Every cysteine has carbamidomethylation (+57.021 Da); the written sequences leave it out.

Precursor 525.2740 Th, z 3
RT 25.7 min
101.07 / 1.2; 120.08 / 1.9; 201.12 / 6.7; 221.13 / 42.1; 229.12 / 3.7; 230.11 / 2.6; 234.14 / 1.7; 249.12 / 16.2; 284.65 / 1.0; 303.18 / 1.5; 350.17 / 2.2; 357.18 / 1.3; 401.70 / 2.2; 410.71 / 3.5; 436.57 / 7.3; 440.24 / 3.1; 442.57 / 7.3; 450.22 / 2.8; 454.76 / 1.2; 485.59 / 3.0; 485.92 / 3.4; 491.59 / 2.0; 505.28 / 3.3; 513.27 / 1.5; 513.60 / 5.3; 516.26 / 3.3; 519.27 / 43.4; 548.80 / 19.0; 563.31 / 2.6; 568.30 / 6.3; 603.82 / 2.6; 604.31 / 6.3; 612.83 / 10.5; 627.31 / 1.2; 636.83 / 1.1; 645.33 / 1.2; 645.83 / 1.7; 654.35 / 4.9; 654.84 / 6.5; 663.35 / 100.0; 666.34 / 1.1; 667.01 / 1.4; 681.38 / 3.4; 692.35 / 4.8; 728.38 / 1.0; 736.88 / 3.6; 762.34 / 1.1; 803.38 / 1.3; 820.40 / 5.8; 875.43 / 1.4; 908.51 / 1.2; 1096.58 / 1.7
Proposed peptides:
- TFTQSTNLIQHQR | 99%
Backbone bonds with an ion: 10 of 12; Neutral mass: 1572.800 Da
Annotation:
101.07 imm Q
120.08 imm F
221.13 a2
230.11 internal-TQ
249.12 b2
284.65 y4++
303.18 y2
350.17 b3
440.24 y3
442.57 y11+++
454.76 y7++
491.59 y12+++
505.28 y8++
519.27 prec-H2O+++
548.80 y9++
568.30 y4
603.82 y10-H2O++
604.31 y10-NH3++
612.83 y10++
627.31 b11-H2O++
654.35 y11-H2O++
654.84 y11-NH3++
663.35 y11++
681.38 y5
728.38 y12-NH3++
736.88 y12++
762.34 b7-H2O
875.43 b8-H2O
908.51 y7
1096.58 y9

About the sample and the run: The sample: run type: standard. The peptide ions were fragmented by HCD. Origin: chemical peptide synthesis.